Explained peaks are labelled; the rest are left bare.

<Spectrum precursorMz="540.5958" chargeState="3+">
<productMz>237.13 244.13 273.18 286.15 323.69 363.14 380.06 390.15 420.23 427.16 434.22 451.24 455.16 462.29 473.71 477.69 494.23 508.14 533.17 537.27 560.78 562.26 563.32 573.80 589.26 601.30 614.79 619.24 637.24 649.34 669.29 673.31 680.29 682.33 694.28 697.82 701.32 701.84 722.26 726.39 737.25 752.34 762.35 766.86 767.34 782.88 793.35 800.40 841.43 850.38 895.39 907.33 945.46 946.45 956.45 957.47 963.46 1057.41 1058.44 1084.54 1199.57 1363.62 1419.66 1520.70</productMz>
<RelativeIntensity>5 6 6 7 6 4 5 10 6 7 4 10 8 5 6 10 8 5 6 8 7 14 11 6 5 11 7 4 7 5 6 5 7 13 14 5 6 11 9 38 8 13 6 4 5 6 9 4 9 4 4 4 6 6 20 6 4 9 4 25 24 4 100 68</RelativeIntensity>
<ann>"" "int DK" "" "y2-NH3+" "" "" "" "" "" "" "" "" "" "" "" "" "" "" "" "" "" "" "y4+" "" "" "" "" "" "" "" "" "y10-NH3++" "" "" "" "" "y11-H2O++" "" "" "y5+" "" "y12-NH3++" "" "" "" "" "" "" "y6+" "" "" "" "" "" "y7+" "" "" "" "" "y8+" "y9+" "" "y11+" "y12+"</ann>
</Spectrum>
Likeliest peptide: VTGYDKDDYLFQR
Confidence in the match: very high
PTMs: none; Formula: C73H106N18O24; Theoretical neutral mass: 1618.7627 Da; Intensity explained: 49%; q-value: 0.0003; Organism: Homo sapiens; Observed mass: 1618.766 Da; Residues whose order the peaks leave open: G3-Y4, L10-R13

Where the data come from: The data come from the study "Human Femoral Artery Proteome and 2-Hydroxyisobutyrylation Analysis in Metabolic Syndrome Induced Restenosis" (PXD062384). The sample analysed here came from Homo sapiens. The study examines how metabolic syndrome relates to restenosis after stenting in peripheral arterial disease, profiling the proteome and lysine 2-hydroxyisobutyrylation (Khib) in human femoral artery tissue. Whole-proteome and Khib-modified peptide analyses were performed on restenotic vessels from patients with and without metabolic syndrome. Tissue ground in liquid nitrogen, lysed in Triton X-100 buffer with protease inhibitors, acetone precipitated, trypsin digested, reduced and alkylated, desalted on Strata X SPE; Khib peptide enrichment for the modification analysis; timsTOF Pro LC-MS/MS. The sample was digested using trypsin. The data come from timsTOF Pro. Fragment m/z values are singly charged equivalents where a charge could be assigned, and as recorded otherwise.